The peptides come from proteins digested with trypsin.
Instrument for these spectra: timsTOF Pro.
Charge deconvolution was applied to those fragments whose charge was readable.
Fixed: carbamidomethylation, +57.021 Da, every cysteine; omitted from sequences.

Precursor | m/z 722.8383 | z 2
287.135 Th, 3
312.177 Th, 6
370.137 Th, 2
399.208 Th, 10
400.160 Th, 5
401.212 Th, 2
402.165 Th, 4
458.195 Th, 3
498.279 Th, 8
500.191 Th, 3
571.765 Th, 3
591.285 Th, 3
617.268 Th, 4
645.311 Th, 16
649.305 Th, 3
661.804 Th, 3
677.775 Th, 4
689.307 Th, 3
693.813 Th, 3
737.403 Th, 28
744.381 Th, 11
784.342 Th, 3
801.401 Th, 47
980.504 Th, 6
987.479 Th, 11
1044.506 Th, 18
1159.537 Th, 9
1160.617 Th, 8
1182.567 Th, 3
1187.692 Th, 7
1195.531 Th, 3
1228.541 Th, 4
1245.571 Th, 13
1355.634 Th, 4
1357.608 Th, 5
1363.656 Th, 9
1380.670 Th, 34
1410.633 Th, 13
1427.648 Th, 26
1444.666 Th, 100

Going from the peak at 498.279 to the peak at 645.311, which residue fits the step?
gap=147.032; residue=methionine (M) with oxidation; residue mass=147.035

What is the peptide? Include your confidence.
AQSNGWGVM(ox)VSHR, 0.99

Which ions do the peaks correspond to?
312.177 y2 +HR, 399.208 y3 +S, 498.279 y4 +V, 645.311 y5 +M(ox), 744.381 y6 +V, 801.401 y7 +G, 987.479 y8 +W, 1044.506 y9 +G, 1245.571 y11 +SN, 287.135 b3 +AQS, 458.195 b5 +NG, 737.403 y7-CH4SO, 980.504 y9-CH4SO, 1228.541 y11-NH3, 1355.634 y12-H2O, 1444.666 precursor

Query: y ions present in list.
y2, y3, y4, y5, y6, y7, y8, y9 and y11.

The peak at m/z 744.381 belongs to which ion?
m/z 744.381 = y6; the last 6 residues (VMVSHR), charge 1+.